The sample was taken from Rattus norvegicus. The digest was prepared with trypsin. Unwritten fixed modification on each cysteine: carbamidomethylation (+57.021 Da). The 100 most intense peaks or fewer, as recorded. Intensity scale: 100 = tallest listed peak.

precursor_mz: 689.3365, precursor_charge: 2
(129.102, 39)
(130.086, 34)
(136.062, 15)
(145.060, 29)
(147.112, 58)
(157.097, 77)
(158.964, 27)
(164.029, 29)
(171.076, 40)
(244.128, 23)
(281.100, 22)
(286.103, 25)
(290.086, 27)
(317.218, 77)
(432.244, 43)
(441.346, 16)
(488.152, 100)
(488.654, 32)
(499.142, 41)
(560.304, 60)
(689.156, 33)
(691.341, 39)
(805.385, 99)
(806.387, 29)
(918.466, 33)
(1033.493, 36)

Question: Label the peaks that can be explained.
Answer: 147.112 y1, 317.218 y3, 432.244 y4, 560.304 y6, 691.341 y7, 805.385 y8, 918.466 y9, 1033.493 y10, 157.097 b2, 244.128 b3, 130.086 y1-NH3, 129.102 a2, 145.060 int GS, 806.387 y8 iso1

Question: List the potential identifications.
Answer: VGSTDINMGADGIK
ID confidence: secure, 99%

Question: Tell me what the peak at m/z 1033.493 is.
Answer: Identity of m/z 1033.493: y10 - the last 10 residues (DINMGADGIK), charge 1+.

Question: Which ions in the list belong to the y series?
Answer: y1, y3, y4, y6, y7, y8, y9 and y10.

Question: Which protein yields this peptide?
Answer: Vomeromodulin (Bpifb9, Q63751), residues 263 to 276; it is shared, with other genes numbering 3.